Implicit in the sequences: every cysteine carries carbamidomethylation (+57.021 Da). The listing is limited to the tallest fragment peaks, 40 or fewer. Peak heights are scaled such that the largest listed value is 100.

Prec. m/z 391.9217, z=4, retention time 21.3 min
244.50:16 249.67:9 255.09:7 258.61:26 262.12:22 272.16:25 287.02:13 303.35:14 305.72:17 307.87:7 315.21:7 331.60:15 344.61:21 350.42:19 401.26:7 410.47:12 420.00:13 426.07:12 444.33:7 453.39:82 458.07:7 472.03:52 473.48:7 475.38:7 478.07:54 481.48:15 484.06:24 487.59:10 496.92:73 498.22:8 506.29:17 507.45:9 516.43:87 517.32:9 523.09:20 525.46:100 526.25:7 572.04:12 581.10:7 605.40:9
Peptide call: N[Deamidated]RDEGSYHVDESR
Confidence in the match: toss-up
Also possible: NR[Deamidated]DEGSYHVDESR (toss-up)
The peaks do not settle the modification site.
Annotation (best match): 255.09 = b2-NH3, 258.61 = b4++, 262.12 = y2, 272.16 = b2, 303.35 = y5++, 444.33 = y7-H2O++, 453.39 = y7++, 496.92 = y8++, 498.22 = b4-H2O, 506.29 = y4, 516.43 = b4 or y9-H2O++, 525.46 = y9++, 605.40 = y5

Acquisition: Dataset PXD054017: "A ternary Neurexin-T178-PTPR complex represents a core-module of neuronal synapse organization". Species in the dataset: Mus musculus and Rattus norvegicus. Sample details: material: brain membrane fraction; treatment: affinity purification with anti-NRX1-3; method: Orbitrap Elite, CID top10. Digest: trypsin. Ions fragmented via CID. Low-resolution MS/MS; allow 0.5 m/z on fragment masses.